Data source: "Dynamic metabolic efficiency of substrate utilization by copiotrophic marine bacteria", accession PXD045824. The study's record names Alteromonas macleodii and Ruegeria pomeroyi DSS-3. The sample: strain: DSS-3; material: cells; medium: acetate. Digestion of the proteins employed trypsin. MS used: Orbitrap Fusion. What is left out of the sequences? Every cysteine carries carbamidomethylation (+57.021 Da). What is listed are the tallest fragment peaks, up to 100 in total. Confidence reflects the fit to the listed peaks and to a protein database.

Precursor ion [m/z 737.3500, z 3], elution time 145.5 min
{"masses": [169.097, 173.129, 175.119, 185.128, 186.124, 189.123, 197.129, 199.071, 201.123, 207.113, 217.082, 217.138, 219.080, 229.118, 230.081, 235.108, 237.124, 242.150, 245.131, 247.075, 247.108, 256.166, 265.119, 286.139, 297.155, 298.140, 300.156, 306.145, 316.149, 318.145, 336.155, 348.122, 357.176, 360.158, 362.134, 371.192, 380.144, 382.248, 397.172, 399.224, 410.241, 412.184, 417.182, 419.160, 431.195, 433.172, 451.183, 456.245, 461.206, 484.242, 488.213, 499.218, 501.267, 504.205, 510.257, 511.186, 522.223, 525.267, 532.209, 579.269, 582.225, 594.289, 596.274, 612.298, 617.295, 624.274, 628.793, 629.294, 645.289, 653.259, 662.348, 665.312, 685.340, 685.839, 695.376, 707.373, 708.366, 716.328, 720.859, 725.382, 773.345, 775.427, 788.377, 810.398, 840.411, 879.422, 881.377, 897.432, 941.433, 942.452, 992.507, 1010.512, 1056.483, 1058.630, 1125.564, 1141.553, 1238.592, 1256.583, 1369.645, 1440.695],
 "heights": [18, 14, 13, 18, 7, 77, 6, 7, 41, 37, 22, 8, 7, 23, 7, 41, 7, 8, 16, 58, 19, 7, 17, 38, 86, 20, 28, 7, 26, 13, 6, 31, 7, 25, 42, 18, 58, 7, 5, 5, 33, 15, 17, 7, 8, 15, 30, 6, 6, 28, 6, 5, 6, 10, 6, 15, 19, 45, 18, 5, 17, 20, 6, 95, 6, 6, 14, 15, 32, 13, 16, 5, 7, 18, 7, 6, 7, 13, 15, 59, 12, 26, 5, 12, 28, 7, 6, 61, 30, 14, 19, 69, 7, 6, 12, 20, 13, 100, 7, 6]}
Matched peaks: y2 +IG (189.123) | b2 +LS (201.123) | b3 +D (316.149) | b5 +PA (484.242) | b6 +Q (612.298) | b7 +L (725.382) | b8 +D (840.411) | b9 +G (897.432) | b10 +L (1010.512) | b11 +M (1141.553) | b12 +D (1256.583) | b14 +LA (1440.695) | y4-H2O (417.182) | b3-H2O (298.140) | b6-H2O (594.289) | b7-H2O (707.373) | b9-H2O (879.422) | b10-H2O (992.507) | a2 (173.129) | a5 (456.245) | int. LAA (256.166) | int. LDG (286.139) | int. PAQ (297.155) | int. DLA (300.156) | int. AAY (306.145) | int. AYT-H2O (318.145) | int. AYT (336.155) | int. TDM (348.122) | int. QLD (357.176) | int. LMD (360.158) | int. YTD-H2O (362.134) | int. DLAA (371.192) | int. YTD (380.144) | int. LDGL (399.224) | int. PAQL (410.241) | int. DPAQ (412.184) | int. MDLA (431.195) | int. AYTD (451.183) | int. TDMI (461.206) | int. YTDM (511.186) | int. PAQLD (525.267)
Candidate sequences:
* LSDPAQLDGLMDLAAYTDMIG (99%)
Molecular formula: C95H152N22O34S2
Matched intensity: 61%
Backbone bonds with an ion: 12 of 20
Measured neutral mass: 2209.028 Da